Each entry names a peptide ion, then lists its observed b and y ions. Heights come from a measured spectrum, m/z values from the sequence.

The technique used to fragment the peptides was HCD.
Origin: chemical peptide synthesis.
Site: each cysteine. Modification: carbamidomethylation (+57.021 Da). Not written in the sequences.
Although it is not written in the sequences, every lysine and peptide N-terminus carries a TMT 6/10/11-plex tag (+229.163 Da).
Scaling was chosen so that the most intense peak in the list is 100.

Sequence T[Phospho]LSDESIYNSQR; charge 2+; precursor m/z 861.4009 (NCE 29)
1332.59 : 5% b9
1311.62 : 71% y11
1218.55 : 10% b8
1198.53 : 53% y10
1111.50 : 22% y9
1055.49 : 7% b7
996.47 : 100% y8
942.40 : 4% b6
867.43 : 53% y7
855.37 : 20% b5
780.40 : 17% y6
726.33 : 59% b4
667.32 : 37% y5
611.30 : 7% b3
524.27 : 16% b2
504.25 : 24% y4
411.18 : 92% b1
390.21 : 17% y3
303.18 : 9% y2
175.12 : 46% y1

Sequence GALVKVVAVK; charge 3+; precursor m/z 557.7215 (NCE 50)
1026.71 : 3% b6
927.64 : 6% b5
744.52 : 13% y5
645.45 : 20% y4
600.93 : 1% y7^2+
598.91 : 3% b8^2+
570.38 : 61% b4
563.39 : 12% b7^2+
546.38 : 31% y3
513.86 : 18% b6^2+
475.34 : 23% y2
471.31 : 100% b3
464.32 : 41% b5^2+
376.28 : 50% y1
358.23 : 83% b2
287.19 : 37% b1

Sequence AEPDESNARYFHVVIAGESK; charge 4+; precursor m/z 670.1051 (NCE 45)
1509.72 : 2% b11
1362.65 : 1% b10
1043.48 : 4% b8
972.45 : 5% b7
932.56 : 5% y7
873.43 : 3% b13^2+
858.40 : 5% b6
833.49 : 17% y6
823.89 : 41% b12^2+
771.37 : 13% b5
755.36 : 100% b11^2+
720.41 : 43% y5
681.83 : 46% b10^2+
649.37 : 43% y4
642.33 : 33% b4
600.30 : 56% b9^2+
592.35 : 9% y3
549.60 : 2% b12^3+
527.30 : 1% b3
463.31 : 37% y2
430.25 : 43% b2
376.28 : 28% y1
301.21 : 18% b1

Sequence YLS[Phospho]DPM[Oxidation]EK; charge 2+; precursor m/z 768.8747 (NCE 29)
864.43 : 12% y5
788.34 : 48% b4
749.41 : 100% y4
506.32 : 23% b2
505.32 : 9% y2
393.23 : 32% b1
376.28 : 32% y1

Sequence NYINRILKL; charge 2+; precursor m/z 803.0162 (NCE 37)
1261.82 : 14% y8
1116.67 : 21% b7
1098.76 : 16% y7
1003.59 : 9% b6
985.67 : 20% y6
890.50 : 24% b5
737.47 : 100% b8^2+
734.40 : 23% b4
631.41 : 14% y8^2+
620.36 : 33% b3
602.44 : 40% y3
558.84 : 11% b7^2+
507.28 : 54% b2
489.36 : 58% y2
445.76 : 8% b5^2+
436.32 : 9% y5^2+
344.21 : 59% b1

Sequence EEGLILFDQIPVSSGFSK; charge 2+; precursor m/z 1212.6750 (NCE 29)
1937.09 : 2% y16
1766.99 : 4% y14
1670.92 : 2% b13
1653.90 : 15% y13
1583.89 : 4% b12
1540.82 : 15% y12
1484.82 : 1% b11
1393.75 : 13% y11
1387.77 : 47% b10
1278.73 : 23% y10
1274.68 : 27% b9
1150.67 : 10% y9
1146.62 : 35% b8
1037.58 : 100% y8
1031.60 : 14% b7
940.53 : 2% y7
884.53 : 27% b6
841.46 : 15% y6
771.45 : 34% b5
754.43 : 9% y5
667.40 : 6% y4
658.36 : 20% b4
610.38 : 3% y3
545.28 : 4% b3
488.26 : 9% b2
463.31 : 8% y2
376.28 : 6% y1
359.21 : 6% b1

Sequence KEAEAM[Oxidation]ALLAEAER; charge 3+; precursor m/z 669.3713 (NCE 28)
1290.64 : 4% y12
1219.60 : 2% y11
1090.56 : 9% y10
1019.52 : 6% y9
987.59 : 4% b5
916.50 : 19% b13^2+
872.48 : 20% y8
851.98 : 6% b12^2+
816.46 : 26% b11^2+
801.45 : 18% y7
787.51 : 2% b3
751.94 : 17% b10^2+
716.42 : 42% b9^2+
688.36 : 49% y6
659.88 : 100% b8^2+
603.33 : 66% b7^2+
587.43 : 2% b1
575.28 : 43% y5
567.82 : 44% b6^2+
510.26 : 2% y9^2+
504.24 : 12% y4
494.30 : 42% b5^2+
458.78 : 77% b4^2+
394.26 : 28% b3^2+
375.20 : 55% y3
358.74 : 52% b2^2+
304.16 : 5% y2
294.22 : 10% b1^2+
175.12 : 67% y1

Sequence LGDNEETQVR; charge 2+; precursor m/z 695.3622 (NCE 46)
1116.54 : 3% b8
1047.47 : 11% y9
990.45 : 3% y8
988.48 : 6% b7
887.43 : 28% b6
875.42 : 37% y7
761.38 : 6% y6
758.39 : 48% b5
632.34 : 20% y5
629.35 : 50% b4
515.30 : 77% b3
503.29 : 39% y4
402.25 : 11% y3
400.28 : 18% b2
343.25 : 35% b1
274.19 : 17% y2
175.12 : 100% y1